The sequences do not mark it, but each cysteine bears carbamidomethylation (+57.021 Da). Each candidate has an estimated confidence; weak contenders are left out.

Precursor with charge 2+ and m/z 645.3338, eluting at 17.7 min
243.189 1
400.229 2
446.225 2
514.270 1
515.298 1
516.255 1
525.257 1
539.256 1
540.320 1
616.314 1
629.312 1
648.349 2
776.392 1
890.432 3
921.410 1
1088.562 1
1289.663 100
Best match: VLRYDENPQR (probable, 90%)
Chemical formula: C55H88N18O18; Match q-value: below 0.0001; Protein: TonB-dependent outer membrane receptor (CCNA_01034, A0A0H3C8G9); Taxon: Caulobacter vibrioides
Assigned peaks: 400.229 is y3; 514.270 is y4; 921.410 is y7; 539.256 is y8++; 776.392 is b6; 890.432 is b7; 515.298 is b4-NH3; 1289.663 is p

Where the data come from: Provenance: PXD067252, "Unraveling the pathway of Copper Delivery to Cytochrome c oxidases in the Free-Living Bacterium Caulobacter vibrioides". Species: Caulobacter vibrioides NA1000. Sample conditions: strain: NA1000; material: whole cells. Protein cleavage by trypsin. Note that the instrument was timsTOF Pro.